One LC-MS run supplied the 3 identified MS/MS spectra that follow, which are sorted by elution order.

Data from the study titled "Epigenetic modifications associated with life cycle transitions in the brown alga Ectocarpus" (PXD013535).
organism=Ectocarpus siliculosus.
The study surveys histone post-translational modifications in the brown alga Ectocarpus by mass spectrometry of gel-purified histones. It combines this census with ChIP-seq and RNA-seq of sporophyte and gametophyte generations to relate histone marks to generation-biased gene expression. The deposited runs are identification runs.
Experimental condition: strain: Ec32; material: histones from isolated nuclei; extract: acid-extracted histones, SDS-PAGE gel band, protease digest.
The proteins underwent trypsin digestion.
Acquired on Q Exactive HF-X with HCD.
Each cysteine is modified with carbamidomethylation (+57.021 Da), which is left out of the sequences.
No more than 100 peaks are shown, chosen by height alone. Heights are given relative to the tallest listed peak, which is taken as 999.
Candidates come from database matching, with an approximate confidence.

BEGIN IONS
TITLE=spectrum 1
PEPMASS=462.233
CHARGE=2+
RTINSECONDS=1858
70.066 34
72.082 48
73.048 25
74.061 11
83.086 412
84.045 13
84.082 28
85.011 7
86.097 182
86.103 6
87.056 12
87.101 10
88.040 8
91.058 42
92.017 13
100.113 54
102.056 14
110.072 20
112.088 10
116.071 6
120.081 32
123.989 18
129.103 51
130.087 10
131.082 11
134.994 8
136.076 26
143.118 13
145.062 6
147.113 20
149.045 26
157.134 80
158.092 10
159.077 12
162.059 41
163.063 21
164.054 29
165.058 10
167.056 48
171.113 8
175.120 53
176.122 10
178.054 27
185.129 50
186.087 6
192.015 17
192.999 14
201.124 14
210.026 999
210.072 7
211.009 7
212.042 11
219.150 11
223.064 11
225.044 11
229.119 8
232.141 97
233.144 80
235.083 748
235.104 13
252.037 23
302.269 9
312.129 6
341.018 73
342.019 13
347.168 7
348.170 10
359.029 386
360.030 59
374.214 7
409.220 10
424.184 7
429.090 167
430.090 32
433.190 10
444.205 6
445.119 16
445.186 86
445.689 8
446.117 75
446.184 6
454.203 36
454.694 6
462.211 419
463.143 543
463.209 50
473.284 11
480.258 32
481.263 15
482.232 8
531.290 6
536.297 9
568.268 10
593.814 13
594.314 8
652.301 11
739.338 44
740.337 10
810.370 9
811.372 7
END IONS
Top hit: LASGDAFSR - high, 90%
Theoretical neutral mass: 922.4508 Da | Protein match: Hypoxanthine phosphoribosyltransferase (Esi_0002_0301, D7FQD8) | Observed mass: 922.451 Da
Peaks accounted for: 175.12 y1, 409.22 y3, 480.26 y4, 652.30 y6, 739.34 y7, 810.37 y8, 185.13 b2, 444.21 b5, 158.09 y1-NH3, 157.13 a2, 86.10 imm(L/I), 88.04 imm(D), 112.09 imm(R-NH3), 120.08 imm(F), 87.10 imm(L/I) 13C, 176.12 y1 13C, 481.26 y4 13C, 740.34 y7 13C, 811.37 y8 13C

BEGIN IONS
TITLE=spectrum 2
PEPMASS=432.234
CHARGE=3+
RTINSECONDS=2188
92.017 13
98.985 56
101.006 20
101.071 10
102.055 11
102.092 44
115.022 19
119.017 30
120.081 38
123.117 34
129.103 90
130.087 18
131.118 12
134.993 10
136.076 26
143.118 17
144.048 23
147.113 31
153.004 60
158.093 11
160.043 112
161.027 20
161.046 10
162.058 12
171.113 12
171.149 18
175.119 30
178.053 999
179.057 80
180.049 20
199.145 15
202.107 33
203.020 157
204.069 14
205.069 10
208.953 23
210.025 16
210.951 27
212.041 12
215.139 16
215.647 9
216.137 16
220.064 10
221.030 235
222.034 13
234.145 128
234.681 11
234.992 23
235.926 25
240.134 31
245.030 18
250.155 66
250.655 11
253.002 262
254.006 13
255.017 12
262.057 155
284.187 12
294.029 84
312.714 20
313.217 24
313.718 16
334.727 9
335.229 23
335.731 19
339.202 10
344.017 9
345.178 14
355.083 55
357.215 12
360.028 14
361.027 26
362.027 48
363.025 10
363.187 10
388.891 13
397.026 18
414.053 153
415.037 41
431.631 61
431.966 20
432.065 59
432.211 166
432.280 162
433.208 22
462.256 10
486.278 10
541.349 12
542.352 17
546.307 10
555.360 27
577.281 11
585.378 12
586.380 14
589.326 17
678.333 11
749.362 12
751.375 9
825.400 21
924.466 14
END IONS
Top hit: IEKVFTDVESK - high, 90%
Theoretical neutral mass: 1293.6816 Da | Protein match: thioredoxin-dependent peroxiredoxin (Esi_0015_0018, D8LFG4) | Observed mass: 1293.680 Da
Peaks accounted for: 147.11 y1, 234.15 y2, 363.19 y3, 462.26 y4, 577.28 y5, 678.33 y6, 825.40 y7, 924.47 y8, 129.10 y1-H2O, 130.09 y1-NH3, 216.14 y2-H2O, 345.18 y3-H2O, 215.14 a2, 102.06 imm(E), 120.08 imm(F)

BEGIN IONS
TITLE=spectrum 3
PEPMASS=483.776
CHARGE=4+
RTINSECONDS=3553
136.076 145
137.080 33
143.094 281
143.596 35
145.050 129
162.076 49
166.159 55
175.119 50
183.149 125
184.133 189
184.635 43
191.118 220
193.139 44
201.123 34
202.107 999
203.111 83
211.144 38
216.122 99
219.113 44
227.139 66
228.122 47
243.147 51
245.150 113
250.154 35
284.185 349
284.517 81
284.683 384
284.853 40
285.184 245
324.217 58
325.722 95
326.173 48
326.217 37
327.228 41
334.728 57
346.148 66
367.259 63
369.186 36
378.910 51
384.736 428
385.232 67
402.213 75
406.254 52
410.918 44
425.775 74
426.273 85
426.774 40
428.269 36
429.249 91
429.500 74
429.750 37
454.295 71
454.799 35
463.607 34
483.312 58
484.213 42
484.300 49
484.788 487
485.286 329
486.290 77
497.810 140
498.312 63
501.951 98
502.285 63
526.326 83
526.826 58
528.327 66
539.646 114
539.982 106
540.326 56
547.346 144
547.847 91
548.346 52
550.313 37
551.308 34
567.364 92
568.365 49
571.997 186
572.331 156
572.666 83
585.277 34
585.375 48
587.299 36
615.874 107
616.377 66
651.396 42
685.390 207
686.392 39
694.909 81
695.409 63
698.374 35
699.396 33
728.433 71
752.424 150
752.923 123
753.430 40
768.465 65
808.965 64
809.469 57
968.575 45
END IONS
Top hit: AFPLDSAHVSPLIRPGVR - very high, 99%
Theoretical neutral mass: 1931.0741 Da | Protein match: DUSP domain-containing protein (Esi_0207_0016, D7FQQ4) | Observed mass: 1931.075 Da
Peaks accounted for: 175.12 y1, 454.30 y8 2+, 497.81 y9 2+, 547.35 y10 2+, 615.87 y11 2+, 410.92 y11 3+, 651.40 y12 2+, 694.91 y13 2+, 463.61 y13 3+, 752.42 y14 2+, 501.95 y14 3+, 808.97 y15 2+, 539.65 y15 3+, 572.00 y16 3+, 219.11 b2, 429.25 b4, 191.12 a2, 326.17 internal PLD, 454.80 y8 2+ 13C, 498.31 y9 2+ 13C, 502.29 y14 3+ 13C, 539.98 y15 3+ 13C, 547.85 y10 2+ 13C, 548.35 y10 2+ 13C2, 572.33 y16 3+ 13C, 572.67 y16 3+ 13C2, 616.38 y11 2+ 13C, 695.41 y13 2+ 13C, 752.92 y14 2+ 13C, 753.43 y14 2+ 13C2, 809.47 y15 2+ 13C